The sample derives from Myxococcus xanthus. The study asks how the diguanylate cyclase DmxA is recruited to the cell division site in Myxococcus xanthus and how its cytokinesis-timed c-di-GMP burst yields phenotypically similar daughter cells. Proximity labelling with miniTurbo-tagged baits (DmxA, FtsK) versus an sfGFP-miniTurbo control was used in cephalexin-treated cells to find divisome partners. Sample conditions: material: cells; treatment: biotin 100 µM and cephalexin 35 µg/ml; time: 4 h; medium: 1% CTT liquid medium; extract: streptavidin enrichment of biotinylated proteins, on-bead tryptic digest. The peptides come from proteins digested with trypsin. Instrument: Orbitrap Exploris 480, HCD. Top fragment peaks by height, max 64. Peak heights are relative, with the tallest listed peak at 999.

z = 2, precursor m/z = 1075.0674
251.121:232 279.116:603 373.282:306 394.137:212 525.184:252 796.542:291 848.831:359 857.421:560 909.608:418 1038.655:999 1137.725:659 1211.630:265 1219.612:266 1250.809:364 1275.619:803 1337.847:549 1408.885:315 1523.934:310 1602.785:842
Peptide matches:
- MFMDTDASLVEINPLVILK - 99%
Monoisotopic mass: 2148.1211 Da
Error: -0.4 ppm
Cleavages seen: 9 of 18
Protein's organism: Myxococcus xanthus
Precursor neutral mass: 2148.120 Da
Fragment matches: y3 +ILK (373.28) | y8 (909.61) | y9 +E (1038.66) | y10 +V (1137.73) | y11 +L (1250.81) | y12 +S (1337.85) | y13 +A (1408.89) | b2 +MF (279.12) | b4 +MD (525.18) | a2 (251.12)